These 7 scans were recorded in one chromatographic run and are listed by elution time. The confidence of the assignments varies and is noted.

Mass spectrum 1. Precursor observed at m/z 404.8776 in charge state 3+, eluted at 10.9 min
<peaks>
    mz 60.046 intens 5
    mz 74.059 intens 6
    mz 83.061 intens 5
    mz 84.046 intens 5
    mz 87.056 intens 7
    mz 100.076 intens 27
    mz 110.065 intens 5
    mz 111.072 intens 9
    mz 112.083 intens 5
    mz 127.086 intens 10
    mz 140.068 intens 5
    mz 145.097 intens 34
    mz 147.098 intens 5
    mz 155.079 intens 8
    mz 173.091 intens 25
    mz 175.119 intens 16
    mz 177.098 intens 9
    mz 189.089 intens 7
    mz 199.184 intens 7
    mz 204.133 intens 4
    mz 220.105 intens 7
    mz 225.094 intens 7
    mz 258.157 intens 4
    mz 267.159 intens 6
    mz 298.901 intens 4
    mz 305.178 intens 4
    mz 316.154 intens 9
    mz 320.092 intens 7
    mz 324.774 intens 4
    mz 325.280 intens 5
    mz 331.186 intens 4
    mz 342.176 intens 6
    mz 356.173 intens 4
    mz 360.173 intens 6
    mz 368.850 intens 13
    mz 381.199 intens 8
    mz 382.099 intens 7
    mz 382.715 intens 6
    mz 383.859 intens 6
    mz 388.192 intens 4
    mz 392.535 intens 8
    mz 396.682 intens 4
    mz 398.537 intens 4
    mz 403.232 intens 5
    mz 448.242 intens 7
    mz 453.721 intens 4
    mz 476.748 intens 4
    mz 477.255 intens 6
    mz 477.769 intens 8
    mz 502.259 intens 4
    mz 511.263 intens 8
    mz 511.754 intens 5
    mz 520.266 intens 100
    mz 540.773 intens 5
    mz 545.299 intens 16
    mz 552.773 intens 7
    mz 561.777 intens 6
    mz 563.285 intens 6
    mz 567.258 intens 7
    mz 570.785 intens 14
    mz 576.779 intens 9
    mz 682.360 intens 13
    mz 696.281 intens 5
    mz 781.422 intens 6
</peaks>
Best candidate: no peptide assigned

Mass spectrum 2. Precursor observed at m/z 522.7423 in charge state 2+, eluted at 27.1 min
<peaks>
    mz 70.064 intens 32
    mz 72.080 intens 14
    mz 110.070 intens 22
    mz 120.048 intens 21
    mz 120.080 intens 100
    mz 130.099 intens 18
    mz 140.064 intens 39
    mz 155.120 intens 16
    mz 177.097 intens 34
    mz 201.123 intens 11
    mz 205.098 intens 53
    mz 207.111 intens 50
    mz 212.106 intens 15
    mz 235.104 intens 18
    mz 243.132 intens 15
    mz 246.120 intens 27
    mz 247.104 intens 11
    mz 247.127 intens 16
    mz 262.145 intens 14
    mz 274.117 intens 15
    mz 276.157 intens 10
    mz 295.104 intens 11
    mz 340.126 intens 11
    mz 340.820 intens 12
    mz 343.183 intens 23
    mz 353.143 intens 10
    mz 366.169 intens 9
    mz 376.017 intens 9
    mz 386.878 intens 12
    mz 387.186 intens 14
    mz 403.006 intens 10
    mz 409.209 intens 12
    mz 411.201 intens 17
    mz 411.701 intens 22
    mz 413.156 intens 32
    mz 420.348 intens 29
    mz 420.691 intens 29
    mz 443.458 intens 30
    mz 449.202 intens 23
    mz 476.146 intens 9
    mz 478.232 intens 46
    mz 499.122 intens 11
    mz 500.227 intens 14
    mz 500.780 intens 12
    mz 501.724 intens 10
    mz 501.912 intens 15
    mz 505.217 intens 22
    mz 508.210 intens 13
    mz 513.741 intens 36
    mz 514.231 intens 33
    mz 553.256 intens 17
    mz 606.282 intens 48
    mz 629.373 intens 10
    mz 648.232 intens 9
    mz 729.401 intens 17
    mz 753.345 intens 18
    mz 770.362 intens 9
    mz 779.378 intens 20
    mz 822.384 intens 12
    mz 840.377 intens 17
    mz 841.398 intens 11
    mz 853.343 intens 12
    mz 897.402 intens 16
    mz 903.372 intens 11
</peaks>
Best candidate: FGSFQESSR, firm
Monoisotopic mass: 1043.4672 Da | Protein: Proteasome subunit alpha type (L484_009012, W9RHL2)
Peak assignments: 120.080 immonium F, 205.098 b(2), 262.145 y(2), 274.117 b(3)-H2O, 420.691 y(7)²⁺, 449.202 y(8)²⁺, 478.232 y(4), 513.741 precursor-H2O²⁺, 514.231 precursor-NH3²⁺, 606.282 y(5), 753.345 y(6), 822.384 y(7)-H2O, 840.377 y(7), 853.343 b(8)-NH3, 897.402 y(8)

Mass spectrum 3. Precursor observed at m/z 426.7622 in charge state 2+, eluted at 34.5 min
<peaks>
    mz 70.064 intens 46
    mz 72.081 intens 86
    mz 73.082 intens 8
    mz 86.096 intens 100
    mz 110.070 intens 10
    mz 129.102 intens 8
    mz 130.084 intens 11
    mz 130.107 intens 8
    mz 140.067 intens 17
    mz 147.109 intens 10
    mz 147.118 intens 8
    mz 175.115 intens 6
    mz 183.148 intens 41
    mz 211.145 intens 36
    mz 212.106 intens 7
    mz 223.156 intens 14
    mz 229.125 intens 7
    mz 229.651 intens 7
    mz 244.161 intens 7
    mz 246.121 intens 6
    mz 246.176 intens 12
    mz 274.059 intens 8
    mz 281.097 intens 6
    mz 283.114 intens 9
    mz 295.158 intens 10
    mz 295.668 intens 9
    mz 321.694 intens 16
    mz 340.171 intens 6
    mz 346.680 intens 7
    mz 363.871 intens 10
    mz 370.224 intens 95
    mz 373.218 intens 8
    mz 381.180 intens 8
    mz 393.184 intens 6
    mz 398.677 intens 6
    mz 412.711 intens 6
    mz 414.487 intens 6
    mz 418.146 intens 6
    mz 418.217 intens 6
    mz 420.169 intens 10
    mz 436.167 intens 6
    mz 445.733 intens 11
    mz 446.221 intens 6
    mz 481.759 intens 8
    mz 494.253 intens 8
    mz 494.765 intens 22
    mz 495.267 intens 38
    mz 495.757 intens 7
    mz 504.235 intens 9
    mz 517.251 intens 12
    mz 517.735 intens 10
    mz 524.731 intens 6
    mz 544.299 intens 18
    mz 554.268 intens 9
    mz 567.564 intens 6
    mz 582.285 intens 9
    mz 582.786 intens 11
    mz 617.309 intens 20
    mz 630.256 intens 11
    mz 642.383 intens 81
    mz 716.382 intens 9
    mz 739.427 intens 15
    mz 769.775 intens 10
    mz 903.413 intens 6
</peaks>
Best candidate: IPPVAEVK, tentative
Peak assignments: 70.064 immonium P, 72.081 immonium V, 73.082 immonium V M+1, 86.096 immonium L/I, 129.102 y(1)-H2O, 130.084 y(1)-NH3, 183.148 a(2), 211.145 b(2), 321.694 y(6)²⁺, 370.224 y(7)²⁺, 642.383 y(6), 739.427 y(7)

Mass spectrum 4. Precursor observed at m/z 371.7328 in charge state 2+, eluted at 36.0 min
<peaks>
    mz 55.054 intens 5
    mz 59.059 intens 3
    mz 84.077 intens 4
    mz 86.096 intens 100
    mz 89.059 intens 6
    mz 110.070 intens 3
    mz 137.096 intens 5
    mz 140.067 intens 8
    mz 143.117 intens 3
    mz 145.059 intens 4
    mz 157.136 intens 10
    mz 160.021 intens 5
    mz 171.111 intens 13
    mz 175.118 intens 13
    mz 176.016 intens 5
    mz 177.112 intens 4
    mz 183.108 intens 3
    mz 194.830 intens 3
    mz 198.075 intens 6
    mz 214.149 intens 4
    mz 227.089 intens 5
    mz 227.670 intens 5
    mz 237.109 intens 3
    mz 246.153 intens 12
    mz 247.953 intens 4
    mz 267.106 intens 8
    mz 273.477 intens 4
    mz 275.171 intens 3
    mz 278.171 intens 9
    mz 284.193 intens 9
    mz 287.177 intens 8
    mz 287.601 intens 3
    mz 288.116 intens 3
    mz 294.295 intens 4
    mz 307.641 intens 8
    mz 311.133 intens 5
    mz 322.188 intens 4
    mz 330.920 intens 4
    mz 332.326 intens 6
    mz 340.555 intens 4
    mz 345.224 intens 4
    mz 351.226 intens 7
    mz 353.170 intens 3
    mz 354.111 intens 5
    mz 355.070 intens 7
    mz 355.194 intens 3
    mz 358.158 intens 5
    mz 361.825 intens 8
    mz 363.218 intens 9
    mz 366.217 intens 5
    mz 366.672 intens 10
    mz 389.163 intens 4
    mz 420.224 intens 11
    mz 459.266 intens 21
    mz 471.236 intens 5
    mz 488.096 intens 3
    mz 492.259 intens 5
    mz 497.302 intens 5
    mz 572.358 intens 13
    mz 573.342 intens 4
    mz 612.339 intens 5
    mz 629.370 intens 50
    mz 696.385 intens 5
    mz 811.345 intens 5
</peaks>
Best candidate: LGLNVAR, firm
Monoisotopic mass: 741.4497 Da | Protein: Arogenate dehydratase (L484_008978, W9R3D1)
Peak assignments: 86.096 immonium L/I, 143.117 a(2), 171.111 b(2), 175.118 y(1), 246.153 y(2), 278.171 y(5)-NH3²⁺, 284.193 b(3), 345.224 y(3), 363.218 precursor-NH3²⁺, 459.266 y(4), 497.302 b(5), 572.358 y(5), 612.339 y(6)-NH3, 629.370 y(6)

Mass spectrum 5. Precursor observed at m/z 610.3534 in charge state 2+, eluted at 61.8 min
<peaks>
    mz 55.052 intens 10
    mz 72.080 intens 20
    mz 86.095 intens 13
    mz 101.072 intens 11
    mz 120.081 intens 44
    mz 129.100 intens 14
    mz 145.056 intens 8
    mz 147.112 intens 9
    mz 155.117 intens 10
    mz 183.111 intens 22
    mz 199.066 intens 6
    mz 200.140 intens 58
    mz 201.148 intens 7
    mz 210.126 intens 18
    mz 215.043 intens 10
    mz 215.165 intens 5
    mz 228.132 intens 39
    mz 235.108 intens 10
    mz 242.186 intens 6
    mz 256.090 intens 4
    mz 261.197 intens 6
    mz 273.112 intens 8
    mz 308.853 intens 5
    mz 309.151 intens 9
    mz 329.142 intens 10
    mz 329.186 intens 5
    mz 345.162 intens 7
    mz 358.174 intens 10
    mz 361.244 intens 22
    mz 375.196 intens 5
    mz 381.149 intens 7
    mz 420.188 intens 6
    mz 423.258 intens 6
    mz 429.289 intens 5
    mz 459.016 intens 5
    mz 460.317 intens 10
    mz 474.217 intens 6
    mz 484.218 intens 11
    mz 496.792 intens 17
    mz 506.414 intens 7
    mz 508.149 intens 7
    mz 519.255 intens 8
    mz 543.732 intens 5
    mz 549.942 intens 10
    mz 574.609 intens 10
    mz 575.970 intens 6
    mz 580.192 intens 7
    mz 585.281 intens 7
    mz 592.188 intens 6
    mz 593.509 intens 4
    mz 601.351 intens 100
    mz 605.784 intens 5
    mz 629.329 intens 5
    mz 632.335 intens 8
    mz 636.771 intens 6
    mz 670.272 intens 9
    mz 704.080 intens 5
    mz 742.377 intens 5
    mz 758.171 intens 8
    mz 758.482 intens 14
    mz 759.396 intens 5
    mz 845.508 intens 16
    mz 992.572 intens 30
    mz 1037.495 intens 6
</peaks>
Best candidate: QVFSGQIVTLK, firm
Monoisotopic mass: 1218.6972 Da
Peak assignments: 72.080 immonium V, 86.095 immonium L/I, 101.072 a(1), 120.081 immonium F, 147.112 y(1), 200.140 a(2), 210.126 b(2)-H2O, 228.132 b(2), 235.108 internal-FS, 242.186 y(2)-H2O, 358.174 b(3)-NH3, 361.244 y(3), 375.196 b(3), 420.188 internal-FSGQ, 423.258 y(8)²⁺, 460.317 y(4), 496.792 y(9)²⁺, 519.255 b(5), 601.351 precursor-H2O²⁺, 742.377 b(7)-H2O, 758.482 y(7), 845.508 y(8), 992.572 y(9)

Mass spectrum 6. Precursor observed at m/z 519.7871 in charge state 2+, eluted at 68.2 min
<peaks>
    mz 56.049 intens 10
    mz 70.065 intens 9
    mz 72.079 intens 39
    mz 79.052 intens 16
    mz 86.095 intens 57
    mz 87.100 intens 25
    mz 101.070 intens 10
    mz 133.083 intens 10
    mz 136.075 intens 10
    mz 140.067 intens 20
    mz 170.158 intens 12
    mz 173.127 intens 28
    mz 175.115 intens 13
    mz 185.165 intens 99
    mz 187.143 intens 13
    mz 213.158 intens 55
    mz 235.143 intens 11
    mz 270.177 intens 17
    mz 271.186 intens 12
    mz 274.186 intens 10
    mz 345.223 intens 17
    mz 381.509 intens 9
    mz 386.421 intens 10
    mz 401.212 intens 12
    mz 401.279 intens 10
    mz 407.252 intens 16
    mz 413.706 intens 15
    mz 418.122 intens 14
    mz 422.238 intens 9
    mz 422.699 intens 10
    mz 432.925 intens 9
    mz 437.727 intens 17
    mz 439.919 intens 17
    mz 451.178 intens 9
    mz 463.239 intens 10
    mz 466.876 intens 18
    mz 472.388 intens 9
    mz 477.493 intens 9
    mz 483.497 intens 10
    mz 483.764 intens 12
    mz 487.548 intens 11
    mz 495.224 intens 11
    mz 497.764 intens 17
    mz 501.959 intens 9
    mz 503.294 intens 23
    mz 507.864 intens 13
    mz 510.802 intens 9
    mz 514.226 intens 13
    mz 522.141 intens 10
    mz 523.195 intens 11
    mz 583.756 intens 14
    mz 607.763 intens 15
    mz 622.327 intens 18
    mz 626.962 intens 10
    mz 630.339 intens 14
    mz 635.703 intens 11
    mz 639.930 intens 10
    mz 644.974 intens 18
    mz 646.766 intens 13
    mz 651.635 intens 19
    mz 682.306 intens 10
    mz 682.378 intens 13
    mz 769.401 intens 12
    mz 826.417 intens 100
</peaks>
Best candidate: LVGFSNFVR, speculative
Peak assignments: 72.079 immonium V, 86.095 immonium L/I, 175.115 y(1), 185.165 a(2), 213.158 b(2), 270.177 b(3), 274.186 y(2), 413.706 y(7)²⁺, 622.327 y(5), 769.401 y(6), 826.417 y(7)

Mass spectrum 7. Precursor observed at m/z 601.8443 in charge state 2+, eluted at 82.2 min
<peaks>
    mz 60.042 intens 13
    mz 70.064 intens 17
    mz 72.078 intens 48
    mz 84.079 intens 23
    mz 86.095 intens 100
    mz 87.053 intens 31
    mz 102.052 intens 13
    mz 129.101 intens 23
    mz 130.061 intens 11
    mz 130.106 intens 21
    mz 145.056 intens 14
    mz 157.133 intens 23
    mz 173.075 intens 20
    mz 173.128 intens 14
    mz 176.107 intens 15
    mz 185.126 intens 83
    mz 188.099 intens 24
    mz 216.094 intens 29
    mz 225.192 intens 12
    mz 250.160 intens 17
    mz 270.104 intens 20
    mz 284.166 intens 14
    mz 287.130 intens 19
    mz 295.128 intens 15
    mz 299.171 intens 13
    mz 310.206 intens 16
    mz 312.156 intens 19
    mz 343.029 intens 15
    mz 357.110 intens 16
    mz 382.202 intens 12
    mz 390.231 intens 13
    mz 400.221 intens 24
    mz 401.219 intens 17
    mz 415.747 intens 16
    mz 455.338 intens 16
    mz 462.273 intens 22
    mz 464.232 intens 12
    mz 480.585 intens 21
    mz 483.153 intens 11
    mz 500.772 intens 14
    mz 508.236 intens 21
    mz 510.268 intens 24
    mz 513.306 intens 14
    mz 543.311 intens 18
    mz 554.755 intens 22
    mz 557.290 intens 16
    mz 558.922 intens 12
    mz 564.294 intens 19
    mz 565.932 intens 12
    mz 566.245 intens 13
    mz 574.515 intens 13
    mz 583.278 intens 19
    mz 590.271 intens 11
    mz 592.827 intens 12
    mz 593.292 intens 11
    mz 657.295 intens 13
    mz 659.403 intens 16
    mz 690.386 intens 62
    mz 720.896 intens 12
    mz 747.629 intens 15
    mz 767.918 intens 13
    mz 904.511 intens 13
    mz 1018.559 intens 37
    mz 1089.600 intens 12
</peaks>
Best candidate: IANTILDLMAK, firm
Monoisotopic mass: 1201.6740 Da | Protein: Protein SRG1 (L484_015629, W9QY27)
Peak assignments: 84.079 immonium K-NH3, 86.095 immonium L/I, 129.101 y(1)-H2O, 157.133 a(2), 185.126 b(2), 299.171 b(3), 382.202 b(4)-H2O, 400.221 b(4), 462.273 y(4), 500.772 y(9)-H2O²⁺, 513.306 b(5), 690.386 y(6), 904.511 y(8), 1018.559 y(9), 1089.600 y(10)

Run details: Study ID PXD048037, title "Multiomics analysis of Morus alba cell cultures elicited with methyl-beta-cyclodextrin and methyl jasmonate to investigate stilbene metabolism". Organism(s): Morus alba. Proteolysis was carried out with trypsin. Fragmentation was carried out by CID, with 6550 iFunnel Q-TOF LC/MS as the instrument.